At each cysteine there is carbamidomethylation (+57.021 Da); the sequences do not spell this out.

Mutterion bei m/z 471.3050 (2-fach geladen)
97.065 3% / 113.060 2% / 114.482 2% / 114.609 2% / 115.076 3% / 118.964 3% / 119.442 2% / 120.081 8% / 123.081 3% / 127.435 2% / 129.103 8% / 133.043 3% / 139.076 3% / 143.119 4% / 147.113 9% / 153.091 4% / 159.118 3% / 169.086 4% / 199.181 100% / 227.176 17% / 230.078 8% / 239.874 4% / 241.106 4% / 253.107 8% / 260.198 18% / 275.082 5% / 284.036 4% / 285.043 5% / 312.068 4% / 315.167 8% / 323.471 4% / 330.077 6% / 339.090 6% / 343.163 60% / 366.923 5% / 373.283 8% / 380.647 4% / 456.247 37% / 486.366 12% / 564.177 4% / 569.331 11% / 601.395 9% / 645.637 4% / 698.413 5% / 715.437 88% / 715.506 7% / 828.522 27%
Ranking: {"LINDLIIK": "99%"}
Mods: none | Calculated monoisotopic mass: 940.5957 Da | Precursor error: -0.3 ppm | Bonds covered: 7 of 7 | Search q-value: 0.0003 | Organism: Plasmodium berghei | Measured neutral mass: 940.595 Da | Order not shown by the fragments: none
Labelled peaks: 129.103 [y1-18] | 147.113 [y1] | 199.181 [a2] | 227.176 [b2] | 230.078 [int ND] | 260.198 [y2] | 343.163 [int IND] | 373.283 [y3] | 456.247 [b4] | 486.366 [y4] | 569.331 [b5] | 601.395 [y5] | 698.413 [y6-17] | 715.437 [y6] | 828.522 [y7]

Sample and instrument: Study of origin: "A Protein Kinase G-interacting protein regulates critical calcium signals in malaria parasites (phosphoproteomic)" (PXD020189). Species of origin: Plasmodium berghei ANKA. The sample: strain: ANKA. The protein sample was treated with trypsin for digestion. The data come from Orbitrap Fusion Lumos.